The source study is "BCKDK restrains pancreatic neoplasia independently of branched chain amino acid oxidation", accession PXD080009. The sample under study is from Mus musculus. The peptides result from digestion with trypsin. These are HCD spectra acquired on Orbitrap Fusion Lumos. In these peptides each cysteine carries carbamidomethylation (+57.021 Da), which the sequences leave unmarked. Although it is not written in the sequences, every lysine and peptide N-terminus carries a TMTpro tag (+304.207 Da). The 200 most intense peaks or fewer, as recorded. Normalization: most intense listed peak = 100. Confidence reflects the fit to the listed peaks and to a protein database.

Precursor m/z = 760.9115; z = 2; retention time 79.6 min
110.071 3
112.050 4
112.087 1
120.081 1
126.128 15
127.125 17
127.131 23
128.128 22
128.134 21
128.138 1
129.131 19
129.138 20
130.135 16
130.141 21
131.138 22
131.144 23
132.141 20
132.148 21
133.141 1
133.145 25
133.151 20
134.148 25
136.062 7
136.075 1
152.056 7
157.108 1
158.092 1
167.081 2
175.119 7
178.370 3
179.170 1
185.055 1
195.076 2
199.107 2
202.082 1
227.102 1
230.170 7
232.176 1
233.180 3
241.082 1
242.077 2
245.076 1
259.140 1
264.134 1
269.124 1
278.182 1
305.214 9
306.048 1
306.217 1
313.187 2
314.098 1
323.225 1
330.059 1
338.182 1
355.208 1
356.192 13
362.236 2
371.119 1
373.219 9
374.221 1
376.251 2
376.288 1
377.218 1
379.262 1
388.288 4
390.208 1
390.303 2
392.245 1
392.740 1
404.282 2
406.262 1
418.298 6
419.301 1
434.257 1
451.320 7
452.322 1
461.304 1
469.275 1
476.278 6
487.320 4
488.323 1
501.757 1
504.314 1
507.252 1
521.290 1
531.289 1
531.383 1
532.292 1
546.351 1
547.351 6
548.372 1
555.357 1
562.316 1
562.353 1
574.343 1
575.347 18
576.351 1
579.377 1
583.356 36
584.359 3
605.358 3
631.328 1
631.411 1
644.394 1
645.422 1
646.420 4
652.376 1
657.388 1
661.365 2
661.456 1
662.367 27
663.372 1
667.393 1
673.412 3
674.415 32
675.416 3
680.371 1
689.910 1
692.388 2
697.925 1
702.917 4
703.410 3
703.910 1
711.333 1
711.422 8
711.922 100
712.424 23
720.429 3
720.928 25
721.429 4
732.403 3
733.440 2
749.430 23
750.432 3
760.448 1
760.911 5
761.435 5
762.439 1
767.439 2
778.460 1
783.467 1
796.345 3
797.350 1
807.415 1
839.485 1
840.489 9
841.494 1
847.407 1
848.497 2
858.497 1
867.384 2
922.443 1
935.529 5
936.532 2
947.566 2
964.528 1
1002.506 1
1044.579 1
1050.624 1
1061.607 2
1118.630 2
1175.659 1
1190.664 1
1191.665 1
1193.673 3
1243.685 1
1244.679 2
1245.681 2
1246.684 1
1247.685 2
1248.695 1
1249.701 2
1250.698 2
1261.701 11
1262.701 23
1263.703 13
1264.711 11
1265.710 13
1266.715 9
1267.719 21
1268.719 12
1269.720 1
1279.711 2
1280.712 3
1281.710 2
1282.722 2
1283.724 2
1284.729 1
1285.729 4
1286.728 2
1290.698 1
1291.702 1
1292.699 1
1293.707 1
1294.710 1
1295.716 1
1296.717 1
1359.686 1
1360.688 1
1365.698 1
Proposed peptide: GNVVPS[Phospho]PLPTR
Estimated probability: 99%
Calculated mass: 1519.8084 Da
Error: +0.0 ppm
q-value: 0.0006
Organism: Mus musculus
Order not shown by the fragments: P5-S6, P7-L8, P9-T10
Explained peaks:
175.119: y1
373.219: y3
583.356: y5
847.407: y7
362.236: b1
476.278: b2
575.347: b3
674.415: b4
157.108: y1-18
158.092: y1-17
259.140: y2-17
355.208: y3-18
356.192: y3-17
469.275: y4-17
652.376: y6-98
749.430: y7-98
848.497: y8-98
947.566: y9-98
1061.607: y10-98
657.388: b4-17
840.489: b6-98
1050.624: b8-98
547.351: a3
646.420: a4
711.922: precursor-98^2
760.911: precursor^2
199.107: internal-PT
313.187: internal-NVV
112.087: R-17 immonium
305.214: whole tag
126.128: reporter ion
127.125: reporter ion
127.131: reporter ion
128.128: reporter ion
128.134: reporter ion
128.138: reporter ion
129.131: reporter ion
129.138: reporter ion
130.135: reporter ion
130.141: reporter ion
131.138: reporter ion
131.144: reporter ion
132.141: reporter ion
132.148: reporter ion
133.141: reporter ion
133.145: reporter ion
133.151: reporter ion
134.148: reporter ion
306.217: whole tag 13C
374.221: y3 13C
576.351: b3 13C
584.359: y5 13C
675.416: b4 13C
712.424: precursor-98^2 13C
750.432: y7-98 13C
841.494: b6-98 13C